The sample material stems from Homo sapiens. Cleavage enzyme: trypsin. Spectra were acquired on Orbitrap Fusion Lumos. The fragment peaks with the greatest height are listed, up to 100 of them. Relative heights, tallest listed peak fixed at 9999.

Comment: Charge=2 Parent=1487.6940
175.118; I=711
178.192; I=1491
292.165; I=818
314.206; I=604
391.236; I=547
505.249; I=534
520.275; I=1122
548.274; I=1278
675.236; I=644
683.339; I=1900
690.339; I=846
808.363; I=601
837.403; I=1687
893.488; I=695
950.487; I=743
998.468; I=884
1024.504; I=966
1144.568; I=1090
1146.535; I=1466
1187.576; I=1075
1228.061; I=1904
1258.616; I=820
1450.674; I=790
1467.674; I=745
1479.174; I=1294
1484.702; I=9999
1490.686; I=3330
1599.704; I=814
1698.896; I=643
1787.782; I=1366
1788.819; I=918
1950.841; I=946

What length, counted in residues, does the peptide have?
A total of 24 residues.

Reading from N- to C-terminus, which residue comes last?
That is arginine (R).

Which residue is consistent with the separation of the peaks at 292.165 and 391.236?
The interval measures 99.071 and matches valine (V), residue mass 99.068.

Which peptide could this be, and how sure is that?
YKVEYPIMYSTDPENGHIFNC[Carbamidomethyl]IQR (0.99)

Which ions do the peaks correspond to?
ion	m/z
y12	1484.702
b12	1490.686
y20^2+	1228.061
b5	683.339
y6	837.403
y19^2+	1146.535
precursor-NH3^2+	1479.174
b4	520.275
y9	1144.568
b9	1187.576
b8	1024.504
y5	690.339
y10	1258.616
b2	292.165
y12-NH3	1467.674
y7	950.487
y1	175.118
b7	893.488
b3	391.236
int. YPIM	505.249

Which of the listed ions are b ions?
b2, b3, b4, b5, b7, b8, b9 and b12.

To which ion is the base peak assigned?
That peak, m/z 1484.702, is y12: the last 12 residues (PENGHIFNCIQR), charge 1+.

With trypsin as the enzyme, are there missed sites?
1, located after K2.

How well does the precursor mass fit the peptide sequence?
With a calculated m/z of 1487.6968, the error comes to -1.8 ppm.